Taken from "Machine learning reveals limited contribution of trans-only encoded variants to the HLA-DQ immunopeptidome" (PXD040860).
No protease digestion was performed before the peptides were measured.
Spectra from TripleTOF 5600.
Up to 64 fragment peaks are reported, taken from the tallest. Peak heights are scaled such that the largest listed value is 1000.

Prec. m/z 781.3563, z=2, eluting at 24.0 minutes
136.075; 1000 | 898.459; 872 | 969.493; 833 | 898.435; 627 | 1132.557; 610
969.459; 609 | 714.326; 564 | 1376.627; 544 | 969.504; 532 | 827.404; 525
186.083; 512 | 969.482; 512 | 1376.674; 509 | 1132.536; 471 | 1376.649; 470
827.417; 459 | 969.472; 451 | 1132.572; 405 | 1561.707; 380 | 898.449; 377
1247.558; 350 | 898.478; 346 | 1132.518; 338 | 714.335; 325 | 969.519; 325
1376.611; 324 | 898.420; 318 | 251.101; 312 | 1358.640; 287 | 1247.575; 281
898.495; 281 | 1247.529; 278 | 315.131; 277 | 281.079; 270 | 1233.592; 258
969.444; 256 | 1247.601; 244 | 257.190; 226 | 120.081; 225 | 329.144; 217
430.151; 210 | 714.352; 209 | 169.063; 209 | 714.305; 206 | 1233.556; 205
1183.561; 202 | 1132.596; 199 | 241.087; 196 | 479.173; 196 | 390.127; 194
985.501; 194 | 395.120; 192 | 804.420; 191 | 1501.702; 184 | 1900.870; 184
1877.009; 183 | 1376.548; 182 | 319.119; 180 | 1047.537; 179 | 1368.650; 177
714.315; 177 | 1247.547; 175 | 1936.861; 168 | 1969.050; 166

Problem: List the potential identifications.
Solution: GQEDYAAIRDNYF, probability 0.99

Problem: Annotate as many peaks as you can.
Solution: 136.075 immonium Y, 898.435 y7, 714.326 y5, 827.404 y6, 186.083 b2, 969.482 y8, 1132.536 y9, 1561.707 parent, 1376.611 y11, 1358.640 y11-H2O, 1247.575 y10, 315.131 b3, 120.081 immonium F, 329.144 y2, 430.151 b4, 169.063 b2-NH3, 1233.556 b11, 479.173 EDYA internal

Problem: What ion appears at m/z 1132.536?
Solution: The m/z 1132.536 peak is y9, meaning the last 9 residues (YAAIRDNYF), charge 1+.